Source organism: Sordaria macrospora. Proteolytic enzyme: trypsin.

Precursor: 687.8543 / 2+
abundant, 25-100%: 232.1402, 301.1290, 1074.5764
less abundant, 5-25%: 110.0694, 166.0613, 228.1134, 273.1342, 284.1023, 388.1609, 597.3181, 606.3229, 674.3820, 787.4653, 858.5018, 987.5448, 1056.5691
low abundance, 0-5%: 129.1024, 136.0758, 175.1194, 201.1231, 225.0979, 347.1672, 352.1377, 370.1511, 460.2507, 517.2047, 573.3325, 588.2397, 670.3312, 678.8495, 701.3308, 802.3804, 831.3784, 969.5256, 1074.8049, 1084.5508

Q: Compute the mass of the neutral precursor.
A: Evaluating 2 × (m/z − 1.00728) gives 1373.694 Da.

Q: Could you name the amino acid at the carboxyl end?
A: It is arginine (R).

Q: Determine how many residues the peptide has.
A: Residue count: 12.

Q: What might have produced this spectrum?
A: YHSEAITLLDGR (0.99)

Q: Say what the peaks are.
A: {"imm. H": 110.0694, "imm. Y": 136.0758, "y1": 175.1194, "internal-HS": 225.0979, "y2": 232.1402, "a2": 273.1342, "b2": 301.1290, "y3": 347.1672, "b3-H2O": 370.1511, "b3": 388.1609, "y4": 460.2507, "b4": 517.2047, "y5": 573.3325, "b5": 588.2397, "y11-H2O++": 597.3181, "y11++": 606.3229, "y6": 674.3820, "precursor-H2O++": 678.8495, "b6": 701.3308, "y7": 787.4653, "y8": 858.5018, "y9-H2O": 969.5256, "y9": 987.5448, "y10-H2O": 1056.5691, "y10": 1074.5764}

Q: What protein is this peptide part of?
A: WSC domain-containing protein (SMACR_04850, A0A8S8ZXU5), residues 734 to 745.